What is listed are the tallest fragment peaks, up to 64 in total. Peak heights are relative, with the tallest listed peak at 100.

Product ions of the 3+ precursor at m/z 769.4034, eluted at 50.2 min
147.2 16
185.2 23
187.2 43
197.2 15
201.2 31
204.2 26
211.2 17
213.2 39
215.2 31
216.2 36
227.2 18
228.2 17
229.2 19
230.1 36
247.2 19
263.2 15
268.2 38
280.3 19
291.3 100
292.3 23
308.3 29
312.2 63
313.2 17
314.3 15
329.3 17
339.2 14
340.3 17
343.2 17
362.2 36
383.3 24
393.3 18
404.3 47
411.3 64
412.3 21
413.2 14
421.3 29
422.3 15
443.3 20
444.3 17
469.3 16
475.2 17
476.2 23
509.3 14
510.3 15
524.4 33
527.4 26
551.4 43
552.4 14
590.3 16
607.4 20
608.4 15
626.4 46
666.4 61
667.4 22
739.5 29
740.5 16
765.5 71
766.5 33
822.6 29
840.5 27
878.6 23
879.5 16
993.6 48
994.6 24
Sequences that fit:
1. SKPDVVITINDMDIVDFISGK (99%)
Modifications: none
Molecular formula: C102H168N24O34S
Precursor mass error: +0.4 ppm
Cleavages seen: 14 of 20
Protein's organism: Apis mellifera
Residues the ladder does not order: S1-K2, P3-V5, I9-M12
Interpreted peaks: y3 = 291.3; y7 = 765.5; b4-NH3 = 411.3; y6 = 666.4; y9 = 993.6; y4 = 404.3; b6 = 626.4; y2-NH3 = 187.2; y5 = 551.4; b2 = 216.2; y7 M+1 = 766.5; b7 = 739.5; b8-H2O = 822.6; b8 = 840.5; y2 = 204.2; b5 = 527.4; y7++ = 383.3; y9 M+1 = 994.6; y8 = 878.6; y6 M+1 = 667.4; b4-NH3 M+1 = 412.3; y1 = 147.2; y8 M+1 = 879.5; b7 M+1 = 740.5; b5-NH3 = 510.3; y5 M+1 = 552.4; b5-H2O = 509.3

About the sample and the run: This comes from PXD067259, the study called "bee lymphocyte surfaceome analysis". Source species: Apis mellifera. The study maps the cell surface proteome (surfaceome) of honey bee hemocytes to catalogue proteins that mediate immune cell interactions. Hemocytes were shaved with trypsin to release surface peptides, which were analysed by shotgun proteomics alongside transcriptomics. Conditions of this sample: material: hemocytes; extract: cell-surface tryptic shaving peptides. Proteolytic enzyme: trypsin. Spectra were acquired by HCD fragmentation; the instrument was Orbitrap Exploris 240. Fragment m/z values are accurate only to about 0.5.